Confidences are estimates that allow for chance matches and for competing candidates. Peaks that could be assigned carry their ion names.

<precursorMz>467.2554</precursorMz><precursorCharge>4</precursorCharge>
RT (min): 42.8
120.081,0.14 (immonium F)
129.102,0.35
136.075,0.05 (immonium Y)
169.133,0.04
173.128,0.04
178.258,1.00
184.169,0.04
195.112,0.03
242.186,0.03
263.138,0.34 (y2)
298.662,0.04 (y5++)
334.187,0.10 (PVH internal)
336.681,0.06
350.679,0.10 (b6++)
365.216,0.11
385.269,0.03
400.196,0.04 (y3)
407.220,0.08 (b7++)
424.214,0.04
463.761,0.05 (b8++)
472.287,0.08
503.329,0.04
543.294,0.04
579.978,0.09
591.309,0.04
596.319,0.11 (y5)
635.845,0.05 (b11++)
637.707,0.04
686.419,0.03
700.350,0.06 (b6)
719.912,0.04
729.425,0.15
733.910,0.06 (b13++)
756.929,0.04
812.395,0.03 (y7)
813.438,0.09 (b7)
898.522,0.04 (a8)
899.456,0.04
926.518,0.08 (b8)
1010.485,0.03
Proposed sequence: GSHRYVILKSEPVHPF
Chance of being right: 0.90
Modifications: none
Error: -1.2 ppm
Explained intensity: 38%
Bond coverage: 7 of 15
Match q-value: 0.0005
From protein: Prolow-density lipoprotein receptor-related protein 1 (LRP1, Q07954)
Location: 2408-2423
Organism: Homo sapiens
Measured neutral mass: 1864.992 Da
Residues the ladder does not order: G1-V6, S10-E11, P12-V13, P15-F16

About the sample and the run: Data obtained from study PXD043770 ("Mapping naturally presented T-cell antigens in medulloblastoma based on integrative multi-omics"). This one is from Homo sapiens. Tissue lysed in CHAPS buffer; HLA-I (W6/32) and HLA-II (Tü39/L243) immunoaffinity purification, TFA elution, ultrafiltration; some ZipTip C18 desalted, others direct injection; label-free DDA on Orbitrap Fusion Lumos. Experimental condition: material: brain tumor tissue; clinical group: medulloblastoma; extract: HLA class II immunoprecipitation (Tü39 and L243). The peptides under study were measured in the absence of a protease digestion step. MS2 spectra: HCD, acquired on Orbitrap Fusion Lumos.